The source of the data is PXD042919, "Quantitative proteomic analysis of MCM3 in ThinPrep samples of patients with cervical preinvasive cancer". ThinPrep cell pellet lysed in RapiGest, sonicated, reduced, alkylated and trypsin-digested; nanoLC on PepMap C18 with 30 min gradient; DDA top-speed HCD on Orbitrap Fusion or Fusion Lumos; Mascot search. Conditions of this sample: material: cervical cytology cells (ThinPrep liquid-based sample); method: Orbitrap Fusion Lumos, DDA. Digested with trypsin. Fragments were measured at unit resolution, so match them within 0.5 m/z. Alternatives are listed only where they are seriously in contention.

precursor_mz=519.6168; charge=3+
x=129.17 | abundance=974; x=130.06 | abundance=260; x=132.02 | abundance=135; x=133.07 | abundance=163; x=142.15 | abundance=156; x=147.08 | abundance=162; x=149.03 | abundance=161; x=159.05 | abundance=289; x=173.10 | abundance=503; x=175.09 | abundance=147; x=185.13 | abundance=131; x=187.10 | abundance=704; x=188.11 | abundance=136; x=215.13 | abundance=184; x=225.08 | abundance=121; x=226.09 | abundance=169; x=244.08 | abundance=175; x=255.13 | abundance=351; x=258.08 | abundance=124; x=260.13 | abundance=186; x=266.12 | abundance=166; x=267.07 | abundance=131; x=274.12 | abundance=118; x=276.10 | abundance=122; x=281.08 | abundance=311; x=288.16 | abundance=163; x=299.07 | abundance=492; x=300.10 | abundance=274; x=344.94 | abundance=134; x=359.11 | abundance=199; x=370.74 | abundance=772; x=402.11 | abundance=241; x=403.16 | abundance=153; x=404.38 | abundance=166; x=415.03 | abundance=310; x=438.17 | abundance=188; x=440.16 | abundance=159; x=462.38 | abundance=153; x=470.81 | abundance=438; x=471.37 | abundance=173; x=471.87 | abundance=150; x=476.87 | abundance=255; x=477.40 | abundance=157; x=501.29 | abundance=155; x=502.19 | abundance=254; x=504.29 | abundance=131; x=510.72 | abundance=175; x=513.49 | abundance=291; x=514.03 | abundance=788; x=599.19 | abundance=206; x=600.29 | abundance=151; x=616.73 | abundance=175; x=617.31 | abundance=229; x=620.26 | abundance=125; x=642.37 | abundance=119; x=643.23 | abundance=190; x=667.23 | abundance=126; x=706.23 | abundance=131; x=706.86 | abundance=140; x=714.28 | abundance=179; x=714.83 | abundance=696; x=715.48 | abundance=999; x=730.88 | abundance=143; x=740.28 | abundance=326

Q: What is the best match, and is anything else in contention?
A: KPVDKFKDCHLAR (98%)

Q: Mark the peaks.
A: {"714.83": "y12^2", "599.19": "y5", "359.11": "y3", "714.28": "y6", "616.73": "y10^2", "226.09": "b2", "440.16": "b4", "175.09": "y1"}

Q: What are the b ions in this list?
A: b2 and b4.

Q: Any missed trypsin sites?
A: The count is 2, after K5 and K7.

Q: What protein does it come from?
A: Lactotransferrin (LTF, P02788), residues 256 to 268.